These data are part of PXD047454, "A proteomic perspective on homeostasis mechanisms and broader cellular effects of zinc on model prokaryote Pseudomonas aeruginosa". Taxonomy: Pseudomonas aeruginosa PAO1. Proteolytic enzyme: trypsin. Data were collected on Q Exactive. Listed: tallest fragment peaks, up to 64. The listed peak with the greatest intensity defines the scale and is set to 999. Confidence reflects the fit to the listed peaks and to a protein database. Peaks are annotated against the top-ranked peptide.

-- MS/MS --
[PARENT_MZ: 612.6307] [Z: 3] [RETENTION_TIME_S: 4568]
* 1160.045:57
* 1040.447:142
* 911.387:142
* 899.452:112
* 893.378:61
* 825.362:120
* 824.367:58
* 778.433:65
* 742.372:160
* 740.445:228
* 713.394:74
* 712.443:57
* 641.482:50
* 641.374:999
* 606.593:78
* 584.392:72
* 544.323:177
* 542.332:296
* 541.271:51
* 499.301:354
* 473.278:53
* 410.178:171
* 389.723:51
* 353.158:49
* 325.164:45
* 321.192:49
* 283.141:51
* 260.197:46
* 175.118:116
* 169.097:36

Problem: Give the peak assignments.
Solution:
* 175.118 = y1 +R
* 473.278 = y4 +ANI
* 544.323 = y5 +A
* 641.374 = y6 +P
* 321.192 = y6++
* 778.433 = y7 +H
* 389.723 = y7++
* 742.372 = y14++
* 353.158 = b4
* 410.178 = b5 +G
* 824.367 = b9
* 911.387 = b10 +S
* 893.378 = b10-H2O
* 1040.447 = b11-H2O
* 325.164 = a4
* 169.097 = PA internal

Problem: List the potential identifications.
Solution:
1. SGAHGIEGDSFHPAANIR [99%]

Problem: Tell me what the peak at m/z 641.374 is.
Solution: m/z 641.374 corresponds to y6, i.e. the last 6 residues (PAANIR), charge 1+.

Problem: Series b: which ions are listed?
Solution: b4, b5, b9 and b10.

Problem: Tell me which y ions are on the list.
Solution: y1, y4, y5, y6, y7 and y14.

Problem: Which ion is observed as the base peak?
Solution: m/z: 641.374 | Ion: y6 | Description: the last 6 residues (PAANIR), charge 1+